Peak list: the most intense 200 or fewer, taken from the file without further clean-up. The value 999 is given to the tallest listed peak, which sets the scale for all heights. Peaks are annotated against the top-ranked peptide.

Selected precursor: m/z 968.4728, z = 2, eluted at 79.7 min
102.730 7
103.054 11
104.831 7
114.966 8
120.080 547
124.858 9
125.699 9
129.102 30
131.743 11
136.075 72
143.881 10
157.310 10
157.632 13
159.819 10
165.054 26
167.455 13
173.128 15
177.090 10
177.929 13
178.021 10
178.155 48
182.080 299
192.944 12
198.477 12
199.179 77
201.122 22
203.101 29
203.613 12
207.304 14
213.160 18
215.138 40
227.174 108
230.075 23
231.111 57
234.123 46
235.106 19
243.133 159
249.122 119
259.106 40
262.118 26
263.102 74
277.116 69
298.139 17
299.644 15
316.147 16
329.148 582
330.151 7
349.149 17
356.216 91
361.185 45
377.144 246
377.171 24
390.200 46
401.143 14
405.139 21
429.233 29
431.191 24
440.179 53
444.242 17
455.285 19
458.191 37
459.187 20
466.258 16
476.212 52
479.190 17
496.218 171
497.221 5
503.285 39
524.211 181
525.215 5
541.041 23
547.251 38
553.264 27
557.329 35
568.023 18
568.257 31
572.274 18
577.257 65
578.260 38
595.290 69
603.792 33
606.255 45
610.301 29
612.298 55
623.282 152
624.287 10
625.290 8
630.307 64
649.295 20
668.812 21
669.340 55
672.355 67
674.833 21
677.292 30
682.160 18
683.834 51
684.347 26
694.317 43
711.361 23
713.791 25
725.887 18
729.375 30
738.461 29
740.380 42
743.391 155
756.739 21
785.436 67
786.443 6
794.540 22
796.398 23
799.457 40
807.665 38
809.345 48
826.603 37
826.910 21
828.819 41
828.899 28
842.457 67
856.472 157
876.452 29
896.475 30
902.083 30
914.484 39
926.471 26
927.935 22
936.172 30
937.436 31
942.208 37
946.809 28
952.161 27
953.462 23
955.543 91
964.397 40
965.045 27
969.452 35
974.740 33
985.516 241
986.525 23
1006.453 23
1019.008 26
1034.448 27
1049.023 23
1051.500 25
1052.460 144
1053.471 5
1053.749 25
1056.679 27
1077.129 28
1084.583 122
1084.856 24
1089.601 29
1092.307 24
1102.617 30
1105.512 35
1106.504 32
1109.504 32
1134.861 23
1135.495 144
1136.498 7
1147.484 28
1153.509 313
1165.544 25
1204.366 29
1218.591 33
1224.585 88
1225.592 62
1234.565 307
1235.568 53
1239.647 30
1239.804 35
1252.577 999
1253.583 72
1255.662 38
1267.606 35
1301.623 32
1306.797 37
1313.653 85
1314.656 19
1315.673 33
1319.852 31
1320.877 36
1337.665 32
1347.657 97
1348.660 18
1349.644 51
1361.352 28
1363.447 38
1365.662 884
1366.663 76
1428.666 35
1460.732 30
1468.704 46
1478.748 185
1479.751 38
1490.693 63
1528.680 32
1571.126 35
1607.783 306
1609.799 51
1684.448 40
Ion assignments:
y1 182.080
y2 329.148
y3 458.191
y11 1313.653
b2 263.102
b3 377.144
b4 524.211
b5 623.282
b6 694.317
b7 809.345
b8 937.436
b9 1052.460
b10 1153.509
b10 2+ 577.257
b11 1252.577
b12 1365.662
b13 1478.748
b14 1607.783
y3-H2O 440.179
y4-H2O 553.264
y14-NH3 2+ 828.899
b5-NH3 606.255
b6-NH3 677.292
b9-H2O 1034.448
b10-H2O 1135.495
b10-H2O 2+ 568.257
b11-H2O 1234.565
b12-H2O 1347.657
b13-H2O 1460.732
a2 235.106
a3 349.149
a4 496.218
a11 1224.585
a12 1337.665
TV-CO internal 173.128
LL-CO internal 199.179
TV internal 201.122
VL internal 213.160
LE-CO internal 215.138
LL internal 227.174
DN internal 230.075
NF-CO internal 234.123
LE internal 243.133
EF-CO internal 249.122
EF-H2O internal 259.106
NF internal 262.118
EF internal 277.116
DTV-H2O internal 298.139
DTV internal 316.147
LLE internal 356.216
NFV internal 361.185
LEF internal 390.200
DTVL internal 429.233
KDTV internal 444.242
VLLE internal 455.285
DNFV internal 476.212
LLEF internal 503.285
imm(F) 120.080
imm(Y) 136.075
y2 13C 330.151
a4 13C 497.221
b4 13C 525.215
b5 13C 624.287
b5 13C2 625.290
b9 13C 1053.471
b10-H2O 13C 1136.498
a11 13C 1225.592
b11-H2O 13C 1235.568
b11 13C 1253.583
y11 13C 1314.656
b12-H2O 13C 1348.660
b12 13C 1366.663
b13 13C 1479.751
Peptide: FDNFVADKDTVLLEFY
Match confidence: near certain, 99%
PTMs: none
Molecular formula: C92H130N18O28
Calculated mass: 1934.9302 Da
Error: +0.4 ppm
Matched intensity: 65%
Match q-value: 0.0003
Protein match: Protein disulfide-isomerase A4 (PDIA4, Q29RV1)
Protein positions: 71-86
Order not shown by the fragments: F1-D2

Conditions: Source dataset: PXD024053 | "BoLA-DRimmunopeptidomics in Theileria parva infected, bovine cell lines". The sample derives from Bos taurus. The peptides were measured without protease digestion.